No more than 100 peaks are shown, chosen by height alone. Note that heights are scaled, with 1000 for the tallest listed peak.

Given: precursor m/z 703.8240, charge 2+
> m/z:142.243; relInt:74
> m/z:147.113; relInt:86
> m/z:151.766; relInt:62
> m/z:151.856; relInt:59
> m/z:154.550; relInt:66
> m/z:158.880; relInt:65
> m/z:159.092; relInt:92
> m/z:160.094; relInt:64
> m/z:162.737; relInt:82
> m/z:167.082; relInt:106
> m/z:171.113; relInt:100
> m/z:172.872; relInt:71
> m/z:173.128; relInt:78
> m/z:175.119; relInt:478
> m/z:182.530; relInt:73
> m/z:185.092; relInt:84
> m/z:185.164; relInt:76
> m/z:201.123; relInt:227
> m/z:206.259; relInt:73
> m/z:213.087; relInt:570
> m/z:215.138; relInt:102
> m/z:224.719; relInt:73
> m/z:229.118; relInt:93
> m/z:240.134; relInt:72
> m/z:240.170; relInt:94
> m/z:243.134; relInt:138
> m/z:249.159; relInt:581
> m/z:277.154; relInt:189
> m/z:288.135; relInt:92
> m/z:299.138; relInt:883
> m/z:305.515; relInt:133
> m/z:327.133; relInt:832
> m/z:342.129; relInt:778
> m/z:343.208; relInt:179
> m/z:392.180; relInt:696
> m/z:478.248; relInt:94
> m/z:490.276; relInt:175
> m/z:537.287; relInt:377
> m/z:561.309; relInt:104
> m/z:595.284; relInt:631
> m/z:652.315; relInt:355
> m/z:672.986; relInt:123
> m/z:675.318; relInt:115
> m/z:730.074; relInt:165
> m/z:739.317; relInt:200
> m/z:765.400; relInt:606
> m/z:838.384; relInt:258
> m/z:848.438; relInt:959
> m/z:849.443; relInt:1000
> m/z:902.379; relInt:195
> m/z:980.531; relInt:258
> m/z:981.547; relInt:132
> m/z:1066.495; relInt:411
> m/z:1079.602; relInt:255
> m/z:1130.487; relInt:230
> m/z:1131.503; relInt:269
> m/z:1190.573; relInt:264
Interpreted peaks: 175.119 [y(1) +R], 478.248 [y(4) +AMT], 652.315 [y(6) +SS], 848.438 [y(8) +PV], 327.133 [b(3) +[Gln->pyro-Glu]-QQS], 299.138 [a(3)], 849.443 [y(8) iso1]
Leading candidate: [Gln->pyro-Glu]-QQSTMPVSSAMTR
Reliability: confident
Chemical formula: C56H95N17O21S2
Calculated monoisotopic mass: 1405.6330 Da
Mass error: +0.3 ppm
Matched intensity: 31%
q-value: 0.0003
Protein: MKIAA0027 protein (Mlc1, Q80U92)
Residues: 32-44
Precursor neutral mass: 1405.633 Da
Order taken from the database: Q1-S3, T4-M5, P6-V7, A10-T12

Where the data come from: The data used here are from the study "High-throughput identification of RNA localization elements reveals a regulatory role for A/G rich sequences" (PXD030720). The sample was prepared from Mus musculus. Sample conditions: material: RNA pull-down eluate from differentiated neuronal cell lysate; extract: desthiobiotinylated RNA affinity purification. Digested with trypsin. The instrument was Q Exactive HF. The software merged each recognised isotope cluster into one peak at charge 1.